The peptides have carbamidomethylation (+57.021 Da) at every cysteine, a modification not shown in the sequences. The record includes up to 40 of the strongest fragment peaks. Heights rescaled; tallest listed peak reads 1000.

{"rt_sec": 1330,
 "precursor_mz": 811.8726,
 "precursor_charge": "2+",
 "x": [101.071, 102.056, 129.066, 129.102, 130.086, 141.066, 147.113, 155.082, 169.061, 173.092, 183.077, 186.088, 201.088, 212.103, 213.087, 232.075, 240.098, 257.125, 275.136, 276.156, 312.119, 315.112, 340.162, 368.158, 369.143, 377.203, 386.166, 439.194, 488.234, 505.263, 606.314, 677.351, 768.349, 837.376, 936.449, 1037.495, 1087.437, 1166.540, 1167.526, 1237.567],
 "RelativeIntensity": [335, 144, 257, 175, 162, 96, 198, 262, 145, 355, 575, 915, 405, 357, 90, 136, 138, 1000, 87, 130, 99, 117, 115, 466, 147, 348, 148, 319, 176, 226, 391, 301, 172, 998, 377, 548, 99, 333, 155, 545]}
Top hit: EAGQAETVCATQTEK - very high
Modified residues: only the fixed ones | Formula: C64H107N19O28S | Calculated monoisotopic mass: 1621.7254 Da | Precursor mass error: +3.3 ppm | Protein match: Triosephosphate isomerase (tpiA, A0AA87TG34) | Position in protein: 134-148 | Observed mass: 1621.731 Da | Order taken from the database: E1-A2, G3-Q4
Labelled peaks: internal AGQ (257.13) | y7 (837.38) | internal GQ (186.09) | b2-H2O (183.08) | y9 (1037.50) | y11 (1237.57) | b4-H2O (368.16) | b2 (201.09) | y5 (606.31) | y8 (936.45) | a2 (173.09) | y3 (377.20) | immonium Q (101.07) | y10 (1166.54) | b5-H2O (439.19) | y6 (677.35) | internal AG (129.07) | y4 (505.26) | y1 (147.11) | y4-NH3 (488.23) | y1-H2O (129.10) | b8-H2O (768.35) | y1-NH3 (130.09) | b4 (386.17) | b4-NH3 (369.14) | a1 (102.06) | b3-H2O (240.10) | internal CA (232.08) | y2 (276.16)

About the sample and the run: Sample details: material: cell pellet. Digestion protease: trypsin. Measurements were performed with Q Exactive as the instrument.